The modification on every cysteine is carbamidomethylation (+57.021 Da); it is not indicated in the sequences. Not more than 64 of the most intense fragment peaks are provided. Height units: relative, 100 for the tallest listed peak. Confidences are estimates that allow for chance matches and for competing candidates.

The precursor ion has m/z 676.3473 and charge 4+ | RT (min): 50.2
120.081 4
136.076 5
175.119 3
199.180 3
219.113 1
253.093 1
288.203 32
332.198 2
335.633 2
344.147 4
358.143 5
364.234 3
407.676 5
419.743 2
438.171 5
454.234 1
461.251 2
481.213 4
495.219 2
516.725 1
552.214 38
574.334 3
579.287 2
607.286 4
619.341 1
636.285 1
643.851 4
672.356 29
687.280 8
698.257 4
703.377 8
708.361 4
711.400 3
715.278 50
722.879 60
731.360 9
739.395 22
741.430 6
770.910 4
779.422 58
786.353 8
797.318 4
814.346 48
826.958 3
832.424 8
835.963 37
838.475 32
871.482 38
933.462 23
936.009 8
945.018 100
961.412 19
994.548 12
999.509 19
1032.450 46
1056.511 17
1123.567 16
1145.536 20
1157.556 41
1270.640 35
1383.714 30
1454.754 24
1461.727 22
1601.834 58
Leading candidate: HDGQNYVFALLTGYREPPAGIDIR
Match confidence: confident, 99%
Lower-ranked matches: none
Formula: C122H184N34O36 | Error: -0.4 ppm | Matched intensity: 67% | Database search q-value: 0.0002 | Protein match: Cytochrome c domain-containing protein (PPAR00522_LOCUS13016, A0A7S0V9L0) | Protein positions: 189-212
Peaks accounted for: 175.119 (y1) | 288.203 (y2) | 741.430 (y7) | 838.475 (y8) | 419.743 (y8^2) | 643.851 (y11^2) | 672.356 (y12^2) | 722.879 (y13^2) | 779.422 (y14^2) | 835.963 (y15^2) | 871.482 (y16^2) | 945.018 (y17^2) | 994.548 (y18^2) | 253.093 (b2) | 438.171 (b4) | 552.214 (b5) | 715.278 (b6) | 358.143 (b6^2) | 814.346 (b7) | 407.676 (b7^2) | 961.412 (b8) | 481.213 (b8^2) | 1032.450 (b9) | 516.725 (b9^2) | 1145.536 (b10) | 579.287 (b15^3) | 770.910 (y14-NH3^2) | 826.958 (y15-H2O^2) | 936.009 (y17-H2O^2) | 698.257 (b6-NH3) | 797.318 (b7-NH3) | 1056.511 (b19-H2O^2) | 687.280 (a6) | 786.353 (a7) | 219.113 (internal FA) | 332.198 (internal FAL) | 120.081 (Imm-F) | 136.076 (Imm-Y)

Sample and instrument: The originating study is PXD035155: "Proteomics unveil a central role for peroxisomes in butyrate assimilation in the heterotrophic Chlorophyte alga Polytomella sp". Species of origin: Polytomella sp. SAG 198.80. Conditions of this sample: strain: SAG 198.80; material: cells; medium: HAP medium with acetate (1 gC/L); time: exponential growth phase. The digest was prepared with trypsin. Instrument used: Q Exactive HF.